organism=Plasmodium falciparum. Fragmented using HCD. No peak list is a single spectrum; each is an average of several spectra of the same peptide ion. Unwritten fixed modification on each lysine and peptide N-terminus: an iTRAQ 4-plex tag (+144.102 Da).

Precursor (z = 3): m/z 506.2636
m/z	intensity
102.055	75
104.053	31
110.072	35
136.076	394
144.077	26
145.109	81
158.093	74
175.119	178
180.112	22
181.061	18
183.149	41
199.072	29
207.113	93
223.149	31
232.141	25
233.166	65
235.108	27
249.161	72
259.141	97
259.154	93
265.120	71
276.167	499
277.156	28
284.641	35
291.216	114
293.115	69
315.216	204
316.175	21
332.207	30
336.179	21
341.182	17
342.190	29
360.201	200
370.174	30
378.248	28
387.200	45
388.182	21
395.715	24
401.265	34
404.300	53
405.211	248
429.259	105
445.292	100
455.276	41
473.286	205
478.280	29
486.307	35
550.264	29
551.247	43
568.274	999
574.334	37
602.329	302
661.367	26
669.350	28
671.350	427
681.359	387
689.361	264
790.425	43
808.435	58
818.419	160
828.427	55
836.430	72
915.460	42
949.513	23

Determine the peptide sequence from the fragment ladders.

The precursor has m/z 506.2636 and charge 3+, which gives a neutral mass of 1515.769 Da.

y series, C-terminal end first, starting from the mass of water plus a proton (19.018):
y1 175.119: +156.101 = R
y2 276.167: +101.048 = T
y3 405.211: +129.044 = E
y4 568.274: +163.063 = Y
y5 681.359: +113.085 = L/I
y6 828.427: +147.068 = F
y7 915.460: +87.033 = S
How far from the last y ion to MH+? 601.32 = an unresolved gap

Beginning at a proton (1.007), read the b ions from the N-terminus:
b1 259.154: +258.147 = N with the terminal +144.10
b2 360.201: +101.047 = T
b3 473.286: +113.085 = L/I
b4 602.329: +129.043 = E
b5 689.361: +87.032 = S
b6 836.430: +147.069 = F
b7 949.513: +113.083 = L/I

So the match is NTLESFIYETR, and its mass works out to 1515.769 Da. The steps do not tell L from I, so the letters chosen there are not shown by the ladders.

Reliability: very high
Ion assignments:
m/z 175.119: y1
m/z 276.167: y2
m/z 405.211: y3
m/z 568.274: y4
m/z 284.641: y4 2+
m/z 681.359: y5
m/z 341.182: y5 2+
m/z 828.427: y6
m/z 915.460: y7
m/z 259.154: b1
m/z 360.201: b2
m/z 473.286: b3
m/z 602.329: b4
m/z 689.361: b5
m/z 836.430: b6
m/z 949.513: b7
m/z 158.093: y1-NH3
m/z 259.141: y2-NH3
m/z 387.200: y3-H2O
m/z 388.182: y3-NH3
m/z 550.264: y4-H2O
m/z 551.247: y4-NH3
m/z 342.190: b2-H2O
m/z 455.276: b3-H2O
m/z 671.350: b5-H2O
m/z 818.419: b6-H2O
m/z 332.207: a2
m/z 445.292: a3
m/z 574.334: a4
m/z 661.367: a5
m/z 808.435: a6
m/z 207.113: SF-CO internal
m/z 235.108: SF internal
m/z 249.161: IY-CO internal
m/z 265.120: YE-CO internal
m/z 277.156: IY internal
m/z 293.115: YE internal
m/z 102.055: imm E
m/z 136.076: imm Y
m/z 145.109: cleaved tag